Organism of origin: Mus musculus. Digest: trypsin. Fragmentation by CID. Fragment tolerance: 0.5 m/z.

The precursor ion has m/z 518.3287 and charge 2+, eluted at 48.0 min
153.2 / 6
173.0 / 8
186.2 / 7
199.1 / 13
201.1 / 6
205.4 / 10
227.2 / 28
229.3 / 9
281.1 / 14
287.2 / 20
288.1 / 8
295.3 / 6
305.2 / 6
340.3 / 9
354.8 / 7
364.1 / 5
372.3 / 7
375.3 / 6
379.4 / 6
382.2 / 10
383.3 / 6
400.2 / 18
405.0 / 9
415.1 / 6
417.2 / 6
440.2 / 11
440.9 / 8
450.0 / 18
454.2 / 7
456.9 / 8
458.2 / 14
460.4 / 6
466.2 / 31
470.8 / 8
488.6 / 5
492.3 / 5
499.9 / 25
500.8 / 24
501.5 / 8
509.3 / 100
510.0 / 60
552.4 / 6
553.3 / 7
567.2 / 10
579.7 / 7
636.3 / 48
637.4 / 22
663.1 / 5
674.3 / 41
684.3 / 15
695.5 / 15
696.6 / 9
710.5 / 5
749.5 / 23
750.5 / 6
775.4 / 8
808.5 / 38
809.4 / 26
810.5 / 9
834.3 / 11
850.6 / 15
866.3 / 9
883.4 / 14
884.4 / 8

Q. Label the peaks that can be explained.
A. y1 +K(+6.02) (153.2), y3 +LI (379.4), y4 +S (466.2), y6 +GI (636.3), y7 +I (749.5), y7(2+) (375.3), y8 +T (850.6), b3 +ANT (287.2), b4 +I (400.2), b9 (883.4), b4-18 (382.2), b5-17 (440.2), b6-18 (552.4), b6-17 (553.3), a4 (372.3), parent-18(2+) (509.3), y6+i (637.4), y7+i (750.5), b9+i (884.4)

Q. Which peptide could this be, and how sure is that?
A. ANTIGISLIK(+6.02) (99%)

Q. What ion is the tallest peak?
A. The m/z 509.3 peak is parent-18(2+), meaning the whole peptide after loss of water.

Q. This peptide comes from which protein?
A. Glycerol-3-phosphate dehydrogenase [NAD(+)], cytoplasmic (Gpd1, P13707), residues 111 to 120.

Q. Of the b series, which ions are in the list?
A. b3, b4 and b9.